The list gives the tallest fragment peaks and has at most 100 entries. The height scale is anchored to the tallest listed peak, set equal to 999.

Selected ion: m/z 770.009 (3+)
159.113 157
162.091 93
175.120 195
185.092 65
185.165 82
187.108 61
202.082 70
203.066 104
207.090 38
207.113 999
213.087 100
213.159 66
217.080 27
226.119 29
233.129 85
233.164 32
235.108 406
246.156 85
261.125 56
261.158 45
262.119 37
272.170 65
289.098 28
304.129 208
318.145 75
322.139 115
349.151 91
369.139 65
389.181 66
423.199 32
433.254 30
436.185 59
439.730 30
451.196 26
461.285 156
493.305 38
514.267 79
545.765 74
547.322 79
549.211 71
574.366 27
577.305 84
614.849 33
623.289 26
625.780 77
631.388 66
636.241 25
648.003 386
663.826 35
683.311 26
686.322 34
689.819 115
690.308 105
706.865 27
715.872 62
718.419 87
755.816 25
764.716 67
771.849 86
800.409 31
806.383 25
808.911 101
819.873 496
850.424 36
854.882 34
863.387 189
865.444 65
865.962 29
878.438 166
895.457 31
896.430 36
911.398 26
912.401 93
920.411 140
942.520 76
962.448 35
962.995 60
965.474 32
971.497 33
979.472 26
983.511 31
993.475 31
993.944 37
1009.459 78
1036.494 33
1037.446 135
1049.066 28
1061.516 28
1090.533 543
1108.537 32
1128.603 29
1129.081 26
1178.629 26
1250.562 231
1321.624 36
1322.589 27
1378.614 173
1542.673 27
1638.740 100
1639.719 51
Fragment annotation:
  461.285 y4
  574.366 y5
  631.388 y6
  718.419 y7
  439.730 y8^2
  993.475 y9
  1090.533 y10
  545.765 y10^2
  1250.562 y11
  625.780 y11^2
  1378.614 y13
  689.819 y13^2
  1638.740 y15
  819.873 y15^2
  863.387 y16^2
  920.411 y17^2
  993.944 y18^2
  1037.446 y19^2
  235.108 b2
  322.139 b3
  854.882 y16-NH3^2
  911.398 y17-H2O^2
  304.129 b3-H2O
  451.196 b4-H2O
  912.401 b8-H2O
  207.113 a2
  185.092 int. SP
  202.082 int. NS
  213.087 int. PD
  233.129 int. PY-CO
  261.125 int. PY
  262.119 int. FN
  289.098 int. GAC(cam)
  318.145 int. PYG
  349.151 int. SFN
  389.181 int. PYGA
  436.185 int. SFNS
  549.211 int. PYGAC(cam)
Proposed sequence: SFSFNSPYGAC(cam)PDC(cam)SGIGTRK
Assignment confidence: 0.99
Chemical formula: C98H146N28O33S2
Calculated monoisotopic mass: 2307.0049 Da
Cleavages seen: 14 of 20
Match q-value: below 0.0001
Observed mass: 2307.005 Da

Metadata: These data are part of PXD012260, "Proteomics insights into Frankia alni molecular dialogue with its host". Taxon: Frankia alni ACN14a. Sample conditions: strain: ACN14a. Digestion: trypsin. Instrument used: Q Exactive.